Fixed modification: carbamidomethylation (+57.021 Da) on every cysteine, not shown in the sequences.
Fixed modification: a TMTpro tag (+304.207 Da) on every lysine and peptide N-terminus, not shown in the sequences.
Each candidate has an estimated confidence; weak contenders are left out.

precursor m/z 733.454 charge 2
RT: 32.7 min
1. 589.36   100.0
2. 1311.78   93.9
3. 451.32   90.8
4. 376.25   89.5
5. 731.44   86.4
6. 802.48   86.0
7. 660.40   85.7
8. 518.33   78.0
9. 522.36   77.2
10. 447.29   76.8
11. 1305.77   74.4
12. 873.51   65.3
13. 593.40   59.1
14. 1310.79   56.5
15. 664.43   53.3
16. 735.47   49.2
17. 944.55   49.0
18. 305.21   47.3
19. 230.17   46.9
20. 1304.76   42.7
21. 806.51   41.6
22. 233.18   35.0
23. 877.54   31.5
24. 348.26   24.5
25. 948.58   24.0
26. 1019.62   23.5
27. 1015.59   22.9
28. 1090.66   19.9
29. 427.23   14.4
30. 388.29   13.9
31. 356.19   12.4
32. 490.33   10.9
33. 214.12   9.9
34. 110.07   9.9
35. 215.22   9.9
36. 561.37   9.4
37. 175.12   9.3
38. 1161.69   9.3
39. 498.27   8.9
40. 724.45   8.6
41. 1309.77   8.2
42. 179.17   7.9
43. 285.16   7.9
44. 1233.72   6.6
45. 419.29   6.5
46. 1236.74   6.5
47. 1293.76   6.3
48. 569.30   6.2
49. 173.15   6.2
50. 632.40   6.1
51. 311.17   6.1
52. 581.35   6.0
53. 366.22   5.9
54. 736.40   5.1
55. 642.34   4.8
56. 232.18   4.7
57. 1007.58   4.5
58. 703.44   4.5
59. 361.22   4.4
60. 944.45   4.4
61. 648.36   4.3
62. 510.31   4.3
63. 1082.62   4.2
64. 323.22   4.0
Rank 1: AAAAAAAAAAK (high, 99%)
Molecular formula: C52[13C]14H114N14[15N]4O18; Intensity explained: 71%; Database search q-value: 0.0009; Neutral mass: 1464.893 Da; Stretches of unproven order: none
Fragment matches: 214.12 is internal AAA, 285.16 is internal AAAA, 305.21 is intact tag, 348.26 is a1, 376.25 is b1, 419.29 is a2, 447.29 is b2, 451.32 is y1, 490.33 is a3, 510.31 is y9²⁺, 518.33 is b3, 522.36 is y2, 561.37 is a4, 589.36 is b4, 593.40 is y3, 632.40 is a5, 660.40 is b5, 664.43 is y4, 703.44 is a6, 724.45 is prec-H2O²⁺, 731.44 is b6, 735.47 is y5, 802.48 is b7, 806.51 is y6, 873.51 is b8, 877.54 is y7, 944.55 is b9, 948.58 is y8, 1015.59 is b10, 1019.62 is y9, 1090.66 is y10

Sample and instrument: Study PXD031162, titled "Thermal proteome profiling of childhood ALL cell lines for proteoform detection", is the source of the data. The sample derives from Homo sapiens. The sample: material: cells; health: childhood B cell precursor acute lymphoblastic leukemia; extract: soluble protein after heat treatment; fraction: 56. Proteolysis was carried out with trypsin. Tandem mass spectra were obtained on Q Exactive HF by means of HCD fragmentation.